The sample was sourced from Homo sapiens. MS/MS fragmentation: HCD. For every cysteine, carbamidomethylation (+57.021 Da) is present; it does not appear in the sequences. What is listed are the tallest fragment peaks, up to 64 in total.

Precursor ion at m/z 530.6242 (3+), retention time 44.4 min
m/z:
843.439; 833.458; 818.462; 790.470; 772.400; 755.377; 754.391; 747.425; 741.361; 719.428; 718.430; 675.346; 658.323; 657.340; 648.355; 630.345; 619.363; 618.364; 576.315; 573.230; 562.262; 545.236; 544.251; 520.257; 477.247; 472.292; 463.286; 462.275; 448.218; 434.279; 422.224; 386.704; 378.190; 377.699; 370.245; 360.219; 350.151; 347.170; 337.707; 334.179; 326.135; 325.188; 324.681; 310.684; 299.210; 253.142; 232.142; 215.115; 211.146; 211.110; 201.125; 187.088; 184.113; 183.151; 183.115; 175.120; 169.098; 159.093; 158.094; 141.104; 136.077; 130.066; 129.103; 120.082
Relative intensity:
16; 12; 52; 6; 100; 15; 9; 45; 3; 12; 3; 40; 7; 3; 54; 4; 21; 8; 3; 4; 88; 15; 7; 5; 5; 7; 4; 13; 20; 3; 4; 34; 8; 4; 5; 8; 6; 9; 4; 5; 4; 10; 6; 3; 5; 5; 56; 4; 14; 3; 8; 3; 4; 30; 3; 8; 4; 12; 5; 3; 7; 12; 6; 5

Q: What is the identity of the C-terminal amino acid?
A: Arginine (R)

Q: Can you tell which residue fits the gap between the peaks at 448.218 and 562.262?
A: Measured gap 114.044 versus residue mass 114.043: a match to asparagine (N).

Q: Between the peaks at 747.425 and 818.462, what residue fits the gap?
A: Difference 71.037, in line with alanine (A) (residue mass 71.037).

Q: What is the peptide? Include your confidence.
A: KGLYWVAPLNTDGR
Estimated confidence: confident, 99%
Alternatives: -

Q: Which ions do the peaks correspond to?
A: 136.077 immonium Y, 141.104 b3-H2O++, 158.094 y1-NH3, 159.093 immonium W, 169.098 b2-NH3, 175.120 y1, 183.151 internal PL-CO, 211.146 internal PL, 215.115 y2-NH3, 232.142 y2, 299.210 b3, 324.681 b5++, 325.188 internal PLN, 334.179 internal GLY, 347.170 y3, 350.151 internal YW, 377.699 y7-H2O++, 378.190 y7-NH3++, 386.704 y7++, 422.224 y8++, 434.279 a4, 448.218 y4, 462.275 b4, 520.257 internal GLYW, 544.251 y5-H2O, 545.236 y5-NH3, 562.262 y5, 630.345 b5-H2O, 648.355 b5, 657.340 y6-H2O, 658.323 y6-NH3, 675.346 y6, 719.428 a6, 747.425 b6, 754.391 y7-H2O, 755.377 y7-NH3, 772.400 y7, 790.470 a7, 818.462 b7, 843.439 y8